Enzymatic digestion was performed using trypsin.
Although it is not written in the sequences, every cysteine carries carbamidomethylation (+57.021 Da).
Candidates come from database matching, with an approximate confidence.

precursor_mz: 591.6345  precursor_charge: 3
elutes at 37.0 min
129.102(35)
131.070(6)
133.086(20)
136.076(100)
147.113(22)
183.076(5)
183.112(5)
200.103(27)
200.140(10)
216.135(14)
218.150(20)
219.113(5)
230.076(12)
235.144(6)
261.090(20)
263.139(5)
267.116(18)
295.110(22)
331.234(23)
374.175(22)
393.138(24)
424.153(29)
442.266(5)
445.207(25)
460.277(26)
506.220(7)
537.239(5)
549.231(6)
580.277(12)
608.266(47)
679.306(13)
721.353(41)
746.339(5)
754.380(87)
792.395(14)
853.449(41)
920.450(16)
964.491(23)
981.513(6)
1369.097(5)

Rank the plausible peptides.
SKNDYIAQVYMELAK 99%

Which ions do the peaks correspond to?
y(1)-H2O	129.102
Imm-Y	136.076
y(1)	147.113
AQ internal	200.103
y(2)-H2O	200.140
b(2)	216.135
y(2)	218.150
ND internal	230.076
VY-CO internal	235.144
ME internal	261.090
VY internal	263.139
YM-CO internal	267.116
YM internal	295.110
y(3)	331.234
MEL internal	374.175
NDY internal	393.138
YME internal	424.153
y(4)-H2O	442.266
b(4)	445.207
y(4)	460.277
NDYI internal	506.220
YMEL internal	537.239
a(5)	580.277
b(5)	608.266
b(6)	721.353
y(6)	754.380
b(7)	792.395
y(7)	853.449
b(8)	920.450
y(8)-NH3	964.491
y(8)	981.513